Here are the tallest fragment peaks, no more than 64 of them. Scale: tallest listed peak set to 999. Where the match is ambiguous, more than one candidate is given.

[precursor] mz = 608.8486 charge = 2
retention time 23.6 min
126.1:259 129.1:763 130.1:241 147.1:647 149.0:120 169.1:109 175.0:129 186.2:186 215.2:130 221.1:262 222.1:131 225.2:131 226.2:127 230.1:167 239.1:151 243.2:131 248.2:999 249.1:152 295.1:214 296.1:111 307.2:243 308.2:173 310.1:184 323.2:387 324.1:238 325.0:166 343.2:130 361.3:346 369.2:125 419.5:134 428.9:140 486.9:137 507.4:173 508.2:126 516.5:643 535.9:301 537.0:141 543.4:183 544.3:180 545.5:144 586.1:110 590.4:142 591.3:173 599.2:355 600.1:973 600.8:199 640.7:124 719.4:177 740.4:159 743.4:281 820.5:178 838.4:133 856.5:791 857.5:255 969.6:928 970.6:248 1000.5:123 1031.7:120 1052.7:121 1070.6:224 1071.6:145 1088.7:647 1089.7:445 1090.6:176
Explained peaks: y1 = 147.1, y2 = 248.2, y3 = 361.3, y7 = 719.4, y8 = 820.5, y10 = 1031.7, y10++ = 516.5, y11 = 1088.7, b2 = 186.2, b8 = 743.4, b9 = 856.5, b9++ = 428.9, b10 = 969.6, b11 = 1070.6, y1-H2O = 129.1, b2-NH3 = 169.1, b9-H2O = 838.4, a4 = 369.2, b11++ or y11-H2O++ = 535.9, parent-H2O++ = 600.1, b9 isotope = 857.5, b10 isotope = 970.6, y11 isotope = 1089.7
Candidate: KGPNTSASIITK, 99%
Modifications: none; Calculated monoisotopic mass: 1215.6823 Da; Precursor mass error: +0.3 ppm; Bond coverage: 8 of 11; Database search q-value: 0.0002; Protein's organism: Ruminiclostridium cellulolyticum; Neutral mass: 1215.683 Da; Order not shown by the fragments: P3-N4, S6-S8

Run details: Enzyme: trypsin. Spectra from LTQ Orbitrap Elite, fragmentation method HCD. Expect fragment mass errors of up to 0.5 m/z.